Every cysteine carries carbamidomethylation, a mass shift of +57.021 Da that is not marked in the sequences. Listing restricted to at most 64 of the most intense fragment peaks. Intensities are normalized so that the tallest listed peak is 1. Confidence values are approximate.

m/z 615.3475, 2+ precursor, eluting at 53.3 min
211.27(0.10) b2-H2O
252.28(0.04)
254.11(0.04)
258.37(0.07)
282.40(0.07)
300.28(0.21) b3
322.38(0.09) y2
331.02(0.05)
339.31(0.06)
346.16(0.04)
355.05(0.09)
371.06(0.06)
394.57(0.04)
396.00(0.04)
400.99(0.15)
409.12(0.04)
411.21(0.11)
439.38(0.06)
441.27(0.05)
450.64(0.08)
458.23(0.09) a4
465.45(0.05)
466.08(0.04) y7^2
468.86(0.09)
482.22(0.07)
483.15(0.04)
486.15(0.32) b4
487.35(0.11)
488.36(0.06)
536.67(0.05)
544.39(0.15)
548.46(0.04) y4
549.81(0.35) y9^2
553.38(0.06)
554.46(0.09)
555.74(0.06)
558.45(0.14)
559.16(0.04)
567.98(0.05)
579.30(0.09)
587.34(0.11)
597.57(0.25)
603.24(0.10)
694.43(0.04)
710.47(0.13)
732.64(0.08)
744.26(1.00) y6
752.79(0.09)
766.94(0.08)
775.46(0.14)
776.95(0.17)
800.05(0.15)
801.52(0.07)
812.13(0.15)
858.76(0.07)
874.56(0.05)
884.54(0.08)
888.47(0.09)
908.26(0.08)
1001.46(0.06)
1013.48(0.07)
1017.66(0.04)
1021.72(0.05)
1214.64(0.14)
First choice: MPAWPVIIFR
Reliability: secure, 99%
Monoisotopic mass: 1228.6791 Da | Precursor mass error: +1.1 ppm | Matched intensity: 33% | Bond coverage: 5 of 9 | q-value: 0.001 | Neutral mass: 1228.680 Da | Residues the ladder does not order: P2-A3, P5-V6, F9-R10

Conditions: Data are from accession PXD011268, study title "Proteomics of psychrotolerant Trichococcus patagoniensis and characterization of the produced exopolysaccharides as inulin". The sample under study is from Trichococcus patagoniensis. Sample conditions: strain: DSM 18806T; material: cells; treatment: growth at 30 °C; extract: French press lysate, in-gel tryptic digest; fraction: gel slice a. Protein cleavage by trypsin. The instrument was LTQ Orbitrap, and the fragmentation method was CID. Fragment masses are of low resolution, good to about 0.5 m/z.